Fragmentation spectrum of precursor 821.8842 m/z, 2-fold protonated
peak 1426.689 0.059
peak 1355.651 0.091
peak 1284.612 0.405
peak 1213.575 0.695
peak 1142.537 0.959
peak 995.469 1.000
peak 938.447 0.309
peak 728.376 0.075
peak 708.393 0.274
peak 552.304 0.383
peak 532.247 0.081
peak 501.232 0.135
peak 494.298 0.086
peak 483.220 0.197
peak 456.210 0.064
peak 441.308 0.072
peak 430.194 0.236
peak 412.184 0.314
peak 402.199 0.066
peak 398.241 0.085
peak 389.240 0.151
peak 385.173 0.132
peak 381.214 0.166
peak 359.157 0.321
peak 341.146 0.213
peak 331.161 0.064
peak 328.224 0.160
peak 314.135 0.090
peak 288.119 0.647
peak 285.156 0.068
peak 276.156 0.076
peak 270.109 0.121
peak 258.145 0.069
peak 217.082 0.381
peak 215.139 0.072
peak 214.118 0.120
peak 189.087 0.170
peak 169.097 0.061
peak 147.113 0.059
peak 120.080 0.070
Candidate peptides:
* SEAAAAFGN[Deamidated]DGVYLEK	95%
Modified residues: deamidation on N9 | Elemental formula: C72H107N17O27 | Calculated mass: 1641.7522 Da | Matched intensity: 87% | From protein: Biotin carboxylase (KIW84_070615, A0A9D4VGS8) | Species: Pisum sativum | Measured neutral mass: 1641.754 Da
Interpreted peaks:
147.113 → y1
276.156 → y2
389.240 → y3
552.304 → y4
708.393 → y6
938.447 → y8
995.469 → y9
1142.537 → y10
1213.575 → y11
1284.612 → y12
1355.651 → y13
1426.689 → y14
217.082 → b2
288.119 → b3
359.157 → b4
430.194 → b5
501.232 → b6
258.145 → y2-H2O
270.109 → b3-H2O
341.146 → b4-H2O
412.184 → b5-H2O
483.220 → b6-H2O
189.087 → a2
331.161 → a4
402.199 → a5
214.118 → internal AAA
285.156 → internal AAAA
120.080 → F immonium

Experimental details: Sample organism: Lathyrus oleraceus. Conditions of this sample: material: chloroplast membrane fraction; extract: sucrose gradient membrane fraction, in-gel tryptic digest. The protease here was trypsin. Acquired on Orbitrap Eclipse.